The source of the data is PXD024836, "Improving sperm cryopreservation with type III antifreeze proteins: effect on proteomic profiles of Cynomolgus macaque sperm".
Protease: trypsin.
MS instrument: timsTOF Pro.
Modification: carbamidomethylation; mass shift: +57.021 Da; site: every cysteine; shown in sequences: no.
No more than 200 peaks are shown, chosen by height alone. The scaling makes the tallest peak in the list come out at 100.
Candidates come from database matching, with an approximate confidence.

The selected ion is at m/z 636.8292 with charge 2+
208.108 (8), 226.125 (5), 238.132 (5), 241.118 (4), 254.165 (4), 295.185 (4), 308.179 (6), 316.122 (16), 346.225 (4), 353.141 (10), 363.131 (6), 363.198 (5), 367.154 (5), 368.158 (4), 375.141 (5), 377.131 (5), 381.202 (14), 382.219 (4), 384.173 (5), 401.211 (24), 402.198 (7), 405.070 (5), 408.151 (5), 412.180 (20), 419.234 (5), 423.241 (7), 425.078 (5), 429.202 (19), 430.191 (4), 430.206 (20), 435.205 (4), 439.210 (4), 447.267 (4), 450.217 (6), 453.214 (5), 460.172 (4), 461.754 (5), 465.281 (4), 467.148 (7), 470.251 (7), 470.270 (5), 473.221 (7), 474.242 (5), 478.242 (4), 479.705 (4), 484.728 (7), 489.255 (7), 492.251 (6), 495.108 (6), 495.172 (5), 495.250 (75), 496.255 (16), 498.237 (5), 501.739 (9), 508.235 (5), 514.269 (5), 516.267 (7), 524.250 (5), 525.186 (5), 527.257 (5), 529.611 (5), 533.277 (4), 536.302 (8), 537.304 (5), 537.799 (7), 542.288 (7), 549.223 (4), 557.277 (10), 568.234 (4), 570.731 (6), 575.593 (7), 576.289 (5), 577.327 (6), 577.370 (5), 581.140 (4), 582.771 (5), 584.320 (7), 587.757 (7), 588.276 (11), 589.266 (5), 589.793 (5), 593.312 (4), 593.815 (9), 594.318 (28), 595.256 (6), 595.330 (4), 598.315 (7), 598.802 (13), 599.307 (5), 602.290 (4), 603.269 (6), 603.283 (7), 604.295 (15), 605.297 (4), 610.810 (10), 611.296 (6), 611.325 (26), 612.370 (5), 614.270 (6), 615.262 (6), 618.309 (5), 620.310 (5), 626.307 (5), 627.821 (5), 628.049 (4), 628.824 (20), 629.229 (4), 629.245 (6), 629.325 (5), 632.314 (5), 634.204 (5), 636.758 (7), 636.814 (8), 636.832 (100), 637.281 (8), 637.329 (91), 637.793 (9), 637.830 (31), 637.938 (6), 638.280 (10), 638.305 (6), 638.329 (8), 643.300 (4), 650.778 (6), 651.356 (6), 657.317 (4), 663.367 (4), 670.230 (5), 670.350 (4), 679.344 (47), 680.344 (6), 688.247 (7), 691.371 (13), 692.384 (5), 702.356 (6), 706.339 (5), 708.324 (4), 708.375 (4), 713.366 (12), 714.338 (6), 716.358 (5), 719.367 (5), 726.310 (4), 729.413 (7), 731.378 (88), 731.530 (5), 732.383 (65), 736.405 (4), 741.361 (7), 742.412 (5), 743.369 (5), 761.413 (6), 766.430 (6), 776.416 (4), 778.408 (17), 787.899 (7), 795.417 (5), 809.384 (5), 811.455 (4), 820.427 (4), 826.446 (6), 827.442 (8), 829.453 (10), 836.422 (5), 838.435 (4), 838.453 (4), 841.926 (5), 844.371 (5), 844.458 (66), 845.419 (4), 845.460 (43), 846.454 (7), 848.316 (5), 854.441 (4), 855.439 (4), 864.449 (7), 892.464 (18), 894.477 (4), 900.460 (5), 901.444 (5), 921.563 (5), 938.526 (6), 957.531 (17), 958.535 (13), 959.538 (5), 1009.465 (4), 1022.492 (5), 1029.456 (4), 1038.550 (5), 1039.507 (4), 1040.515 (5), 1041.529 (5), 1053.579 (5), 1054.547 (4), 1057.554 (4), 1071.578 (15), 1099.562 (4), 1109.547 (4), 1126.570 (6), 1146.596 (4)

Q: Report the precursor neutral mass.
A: Applying (m/z − 1.00728) × 2 yields 1271.644 Da.

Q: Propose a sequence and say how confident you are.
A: SNNLIHVNFSK (prob. 99%)

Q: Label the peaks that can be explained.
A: 495.250 y(4); 594.318 y(5); 731.378 y(6); 844.458 y(7); 957.531 y(8); 1071.578 y(9); 536.302 y(9)++; 593.312 y(10)++; 316.122 b(3); 429.202 b(4); 542.288 b(5); 679.344 b(6); 778.408 b(7); 892.464 b(8); 1039.507 b(9); 1126.570 b(10); 363.198 y(3)-H2O; 713.366 y(6)-H2O; 714.338 y(6)-NH3; 826.446 y(7)-H2O; 827.442 y(7)-NH3; 470.270 y(8)-H2O++; 1053.579 y(9)-H2O; 1054.547 y(9)-NH3; 584.320 y(10)-H2O++; 412.180 b(4)-NH3; 381.202 b(7)-NH3++; 1022.492 b(9)-NH3; 1109.547 b(10)-NH3; 401.211 a(4); 627.821 precursor-H2O++; 636.832 precursor++; 498.237 int(HVNF); 496.255 y(4) 13C; 637.329 precursor++ 13C; 637.830 precursor++ 13C2; 680.344 b(6) 13C; 732.383 y(6) 13C; 845.460 y(7) 13C; 958.535 y(8) 13C; 959.538 y(8) 13C2; 1040.515 b(9) 13C

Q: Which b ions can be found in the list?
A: b3, b4, b5, b6, b7, b8, b9 and b10.

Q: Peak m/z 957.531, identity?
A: The peak at m/z 957.531 is the ion y(8), which here means the last 8 residues (LIHVNFSK), charge 1+.